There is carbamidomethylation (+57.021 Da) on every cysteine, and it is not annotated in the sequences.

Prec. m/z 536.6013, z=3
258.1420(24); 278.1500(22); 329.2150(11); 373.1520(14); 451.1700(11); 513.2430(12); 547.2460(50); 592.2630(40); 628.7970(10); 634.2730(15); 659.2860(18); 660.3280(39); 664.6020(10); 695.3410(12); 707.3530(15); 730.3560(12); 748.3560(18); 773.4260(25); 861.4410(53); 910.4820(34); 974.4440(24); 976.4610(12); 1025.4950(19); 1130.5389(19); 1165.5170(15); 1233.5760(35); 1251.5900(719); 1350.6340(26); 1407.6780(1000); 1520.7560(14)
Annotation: 278.1500 = y2 +MK; 547.2460 = y5 +PGD; 660.3280 = y6 +L; 910.4820 = y8 +HI; 1025.4950 = y9 +D; 1251.5900 = y11 +PE; 1407.6780 = y13 +GV; 1520.7560 = y14 +I; 258.1420 = b3 +SIG; 1233.5760 = y11-H2O; 695.3410 = y13-H2O^2; 592.2630 = PEDHI internal
Ranked matches: {"SIGVPEDHILPGDMK": "firm, 99%"}
Modified residues: none | Molecular formula: C70H114N18O23S | Cleavages seen: 9 of 14 | Order taken from the database: P5-E6, H8-I9, P11-D13, M14-K15

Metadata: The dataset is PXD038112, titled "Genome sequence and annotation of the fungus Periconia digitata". The biological source of the sample is Periconia digitata. Sample conditions: strain: Y3 (CNCM I-4278); material: mycelium. Digestion enzyme: trypsin. Note that the instrument was timsTOF Pro.